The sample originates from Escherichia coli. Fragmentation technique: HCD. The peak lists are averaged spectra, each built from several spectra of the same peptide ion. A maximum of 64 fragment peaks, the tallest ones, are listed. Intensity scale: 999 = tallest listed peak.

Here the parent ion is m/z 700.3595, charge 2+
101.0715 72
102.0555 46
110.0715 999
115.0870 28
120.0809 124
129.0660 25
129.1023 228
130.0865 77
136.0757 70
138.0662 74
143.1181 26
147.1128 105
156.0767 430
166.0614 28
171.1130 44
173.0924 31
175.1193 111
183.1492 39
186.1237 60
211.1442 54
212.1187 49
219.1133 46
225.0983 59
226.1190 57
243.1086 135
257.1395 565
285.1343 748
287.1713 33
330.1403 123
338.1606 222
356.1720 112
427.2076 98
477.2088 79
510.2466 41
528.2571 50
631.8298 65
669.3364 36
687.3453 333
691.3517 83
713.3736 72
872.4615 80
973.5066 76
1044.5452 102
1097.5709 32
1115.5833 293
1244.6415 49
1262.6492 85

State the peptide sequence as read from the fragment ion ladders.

A neutral mass of 1398.704 Da follows from the precursor at m/z 700.3595 with charge 2+.

y ladder from the C-terminus, baseline water + proton = 19.018:
y1 156.0767: +137.0589 = H
y2 243.1086: +87.0319 = S
y3 330.1403: +87.0317 = S
y4 477.2088: +147.0685 = F
y6 687.3453: +210.1365 = a gap that may be L/I + P (this step gives no order)
y8 872.4615: +185.1162 = a gap that may be G + K (this step gives no order)
y9 973.5066: +101.0451 = T
y10 1044.5452: +71.0386 = A
y11 1115.5833: +71.0381 = A
y12 1262.6492: +147.0659 = F
Final y -> MH+: 137.06 = H

b fragments, read from the N-terminus, starting with one proton (1.007):
b2 285.1343: +284.1270 = a gap that may be F + H (this step gives no order)
b3 356.1720: +71.0377 = A
b4 427.2076: +71.0356 = A
b5 528.2571: +101.0495 = T
b7 713.3736: +185.1165 = a gap that may be G + K (this step gives no order)
b? 1244.6415: +531.2679 = a gap (residues unknown)
Interval from the last b ion to the full peptide (MH+ less H2O): 137.06 = H

So far the sequence reads HFAAT<185.1165><210.1365>FSSH, with masses in place of the unread parts.

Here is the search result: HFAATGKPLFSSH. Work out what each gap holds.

185.1165 Da is GK, whose residues add up to 185.116.
210.1365 Da is PL, whose residues add up to 210.137.
Its calculated mass is 1398.704 Da, and the precursor gives 1398.704.

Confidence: near certain
Fragment matches: 156.0767 y1, 243.1086 y2, 330.1403 y3, 477.2088 y4, 687.3453 y6, 872.4615 y8, 973.5066 y9, 1044.5452 y10, 1115.5833 y11, 1262.6492 y12, 631.8298 y12^2, 285.1343 b2, 356.1720 b3, 427.2076 b4, 528.2571 b5, 713.3736 b7, 1244.6415 b12, 138.0662 y1-18, 225.0983 y2-18, 669.3364 y6-18, 1097.5709 y11-18, 338.1606 b3-18, 510.2466 b5-18, 257.1395 a2, 691.3517 prec-18^2, 173.0924 AT internal, 183.1492 PL-28 internal, 186.1237 GK internal, 211.1442 PL internal, 219.1133 FA internal, 287.1713 TGK internal, 110.0715 imm. H, 120.0809 imm. F